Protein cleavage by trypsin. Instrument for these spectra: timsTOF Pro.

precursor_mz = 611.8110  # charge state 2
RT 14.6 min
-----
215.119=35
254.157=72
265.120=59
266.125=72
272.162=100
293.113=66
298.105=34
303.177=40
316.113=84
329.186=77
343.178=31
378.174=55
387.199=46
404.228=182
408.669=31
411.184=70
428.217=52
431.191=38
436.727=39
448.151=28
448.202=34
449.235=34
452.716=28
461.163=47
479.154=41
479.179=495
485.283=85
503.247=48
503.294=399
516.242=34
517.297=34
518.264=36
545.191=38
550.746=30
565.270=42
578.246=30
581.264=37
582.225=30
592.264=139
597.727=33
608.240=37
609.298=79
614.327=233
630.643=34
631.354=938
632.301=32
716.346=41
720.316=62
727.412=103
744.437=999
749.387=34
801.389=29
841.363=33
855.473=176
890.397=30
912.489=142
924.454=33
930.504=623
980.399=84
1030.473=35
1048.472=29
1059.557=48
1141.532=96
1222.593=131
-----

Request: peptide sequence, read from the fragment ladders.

The precursor ion (m/z 611.8110, charge 2+) has a neutral mass of 1221.607 Da.

The y-ion series, read from the C-terminus, with a start of 19.018 (water plus a proton):
y ion 303.177: +284.159 = a mass that would fit Q + R
y ion 404.228: +101.051 = T
y ion 503.294: +99.066 = V
y ion 631.354: +128.060 = Q
y ion 744.437: +113.083 = L/I
y ion 930.504: +186.067 = E(+57.02)
y ion 1059.557: +129.053 = E
Difference between MH+ and the last y ion: 163.06 = Y

Series: b; read from: N-terminus; start: a proton (1.007):
b2 293.113: +292.106 = a mass that would fit E + Y
b3 479.179: +186.066 = E(+57.02)
b4 592.264: +113.085 = L/I
b5 720.316: +128.052 = Q

These steps get as far as YEE[+57.0215]LQVT[284.159 Da], leaving the gaps open. L = Leu or Ile.

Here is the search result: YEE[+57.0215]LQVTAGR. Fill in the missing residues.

284.159: AGR, 284.160 by calculation
Calculated mass 1221.599 Da; observed 1221.607 Da.

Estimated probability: 90%
Peak assignments: 265.120 = a2, 272.162 = internal-VTA, 293.113 = b2, 298.105 = internal-EE[+57.0215]-H2O, 303.177 = y3, 316.113 = internal-EE[+57.0215], 387.199 = y4-NH3, 404.228 = y4, 428.217 = internal-E[+57.0215]LQ, 461.163 = b3-H2O, 479.179 = b3, 485.283 = y5-H2O, 503.294 = y5, 592.264 = b4, 614.327 = y6-NH3, 631.354 = y6, 720.316 = b5, 727.412 = y7-NH3, 744.437 = y7, 801.389 = b6-H2O, 912.489 = y8-H2O, 930.504 = y8, 1030.473 = b9-H2O, 1059.557 = y9